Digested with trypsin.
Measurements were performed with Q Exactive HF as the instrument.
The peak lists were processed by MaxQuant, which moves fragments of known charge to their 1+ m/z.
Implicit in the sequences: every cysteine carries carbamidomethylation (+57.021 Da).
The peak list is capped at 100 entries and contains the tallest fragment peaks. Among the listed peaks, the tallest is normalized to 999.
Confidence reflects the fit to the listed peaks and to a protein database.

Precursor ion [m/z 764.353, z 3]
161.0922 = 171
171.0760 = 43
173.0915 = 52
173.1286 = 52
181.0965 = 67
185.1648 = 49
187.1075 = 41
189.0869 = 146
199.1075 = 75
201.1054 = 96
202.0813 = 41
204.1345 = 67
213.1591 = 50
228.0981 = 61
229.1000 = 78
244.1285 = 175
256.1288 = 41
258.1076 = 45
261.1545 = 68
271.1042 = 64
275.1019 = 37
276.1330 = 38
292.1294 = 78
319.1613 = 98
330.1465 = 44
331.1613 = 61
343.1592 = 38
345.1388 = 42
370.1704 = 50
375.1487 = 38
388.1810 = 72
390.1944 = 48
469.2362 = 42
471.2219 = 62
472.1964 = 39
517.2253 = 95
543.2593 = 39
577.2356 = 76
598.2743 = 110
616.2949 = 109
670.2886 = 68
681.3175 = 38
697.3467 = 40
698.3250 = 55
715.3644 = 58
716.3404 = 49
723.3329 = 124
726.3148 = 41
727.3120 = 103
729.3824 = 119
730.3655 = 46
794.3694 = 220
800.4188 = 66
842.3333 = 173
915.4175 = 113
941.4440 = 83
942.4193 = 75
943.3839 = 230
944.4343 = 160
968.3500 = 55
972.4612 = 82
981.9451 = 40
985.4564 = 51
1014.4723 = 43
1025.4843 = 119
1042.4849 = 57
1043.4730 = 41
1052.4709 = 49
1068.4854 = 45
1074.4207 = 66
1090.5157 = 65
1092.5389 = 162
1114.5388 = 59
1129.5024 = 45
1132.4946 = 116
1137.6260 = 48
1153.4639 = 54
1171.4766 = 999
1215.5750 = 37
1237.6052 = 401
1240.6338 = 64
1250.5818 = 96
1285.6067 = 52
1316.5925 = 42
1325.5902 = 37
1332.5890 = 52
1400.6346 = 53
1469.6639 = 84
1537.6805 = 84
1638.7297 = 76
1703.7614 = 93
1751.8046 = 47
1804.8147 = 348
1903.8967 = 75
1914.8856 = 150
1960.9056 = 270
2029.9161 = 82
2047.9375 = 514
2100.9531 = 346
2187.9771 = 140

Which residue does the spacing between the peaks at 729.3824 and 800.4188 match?
With a residue mass of 71.0371, alanine (A) matches the gap of 71.0364.

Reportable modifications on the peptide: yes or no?
No modification to report.

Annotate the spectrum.
mz,ion
261.1545,y2 +NK
390.1944,y3 +E
729.3824,y6 +PEI
800.4188,y7 +A
972.4612,y9 +GD
1132.4946,y10 +C
1332.5890,y12 +SI
1469.6639,y13 +H
1703.7614,y15 +SF
1804.8147,y16 +T
1903.8967,y17 +V
1960.9056,y18 +G
2047.9375,y19 +S
716.3404,y20^3+ +V
244.1285,b3 +SGV
331.1613,b4 +S
388.1810,b5 +G
2029.9161,y19-H2O
370.1704,b5-H2O
469.2362,b6-H2O
941.4440,b10-H2O
471.2219,b10-H2O^2+
942.4193,b19-H2O^2+

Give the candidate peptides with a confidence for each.
1. SGVSGVTSFHSICGDAPEIENK | firm